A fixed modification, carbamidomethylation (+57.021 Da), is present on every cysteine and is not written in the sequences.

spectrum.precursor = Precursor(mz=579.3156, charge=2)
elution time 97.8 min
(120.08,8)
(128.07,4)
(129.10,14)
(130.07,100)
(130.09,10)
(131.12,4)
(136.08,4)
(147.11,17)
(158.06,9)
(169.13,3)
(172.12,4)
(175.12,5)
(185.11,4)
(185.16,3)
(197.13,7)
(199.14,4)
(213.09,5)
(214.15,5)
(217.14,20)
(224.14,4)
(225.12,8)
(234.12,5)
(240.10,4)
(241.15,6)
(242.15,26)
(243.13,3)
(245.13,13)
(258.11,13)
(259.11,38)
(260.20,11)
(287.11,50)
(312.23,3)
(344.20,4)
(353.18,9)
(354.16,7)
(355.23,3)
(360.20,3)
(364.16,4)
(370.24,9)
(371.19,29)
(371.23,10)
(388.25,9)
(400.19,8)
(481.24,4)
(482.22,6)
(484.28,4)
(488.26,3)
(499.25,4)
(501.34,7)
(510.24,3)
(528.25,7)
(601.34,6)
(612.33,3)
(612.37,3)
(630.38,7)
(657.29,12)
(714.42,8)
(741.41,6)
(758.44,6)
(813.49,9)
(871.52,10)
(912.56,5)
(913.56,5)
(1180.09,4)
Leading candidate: [Delta:H(2)C(2)]-MELQEIQLK
Assignment confidence: probable, 90%
Bonds covered: 8 of 8; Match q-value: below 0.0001; Neutral mass: 1156.617 Da; Order taken from the database: none
Identified fragments: y_1 = 147.11, y_2 = 260.20, y_3 = 388.25, y_4 = 501.34, y_5 = 630.38, y_6 = 758.44, y_7 = 871.52, b_1 = 158.06, b_2 = 287.11, b_3 = 400.19, b_4 = 528.25, b_5 = 657.29, y_1-H2O = 129.10, y_1-NH3 = 130.09, y_3-H2O = 370.24, y_3-NH3 = 371.23, y_5-H2O = 612.37, y_6-NH3 = 741.41, b_4-H2O = 510.24, a_1 = 130.07, a_2 = 259.11, LQ-CO internal = 214.15, EL-H2O internal = 225.12, QE-H2O internal = 240.10, LQ internal = 242.15, EL internal = 243.13, QE internal = 258.11, ELQ-H2O internal = 353.18, IQL internal = 355.23, ELQ internal = 371.19, LQEI internal = 484.28, QEIQ internal = 499.25

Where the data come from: Taxon: Homo sapiens. Sample details: strain: OCI-AML5; material: cells. The protease used was trypsin. Fragmentation by HCD; spectra measured on Q Exactive HF.